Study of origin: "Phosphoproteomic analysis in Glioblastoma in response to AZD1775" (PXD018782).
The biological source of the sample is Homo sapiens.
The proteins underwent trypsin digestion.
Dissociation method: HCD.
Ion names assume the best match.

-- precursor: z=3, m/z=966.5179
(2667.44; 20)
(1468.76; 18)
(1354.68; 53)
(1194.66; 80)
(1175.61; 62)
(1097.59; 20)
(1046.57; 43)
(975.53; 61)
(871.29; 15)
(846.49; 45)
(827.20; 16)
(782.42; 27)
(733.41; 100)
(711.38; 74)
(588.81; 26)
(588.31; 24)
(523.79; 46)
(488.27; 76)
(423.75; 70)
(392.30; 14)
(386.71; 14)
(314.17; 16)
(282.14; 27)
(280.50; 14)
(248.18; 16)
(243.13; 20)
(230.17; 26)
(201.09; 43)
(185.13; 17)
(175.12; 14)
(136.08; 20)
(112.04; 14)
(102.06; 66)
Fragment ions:
* 102.06 = imm. E
* 136.08 = imm. Y
* 175.12 = y1+
* 185.13 = int. LA
* 201.09 = int. EA
* 230.17 = intact tag
* 243.13 = int. LE
* 314.17 = int. LEA
* 711.38 = y5+
* 733.41 = b5+
* 782.42 = y6+
* 846.49 = b6+
* 975.53 = b7+
* 1046.57 = b8+
* 1097.59 = y9+
* 1175.61 = b9+
* 1194.66 = y10+
* 1354.68 = y11+
Top candidate: [+229.1629]-FGEGLLEAELAALC[+57.0215]PTTLAPYYLR [probable]
Mods: a TMT 6/10/11-plex tag on the N-terminus and carbamidomethylation on C14
Theoretical neutral mass: 2896.5248 Da
Error: +2.5 ppm
Backbone bonds with an ion: 11 of 23
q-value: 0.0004
Source protein: Heat shock protein beta-6 (HSPB6, O14558)
Taxon: Homo sapiens
Observed mass: 2896.532 Da
Residues whose order the peaks leave open: F1-L5, L10-L13, T16-L18, P20-L23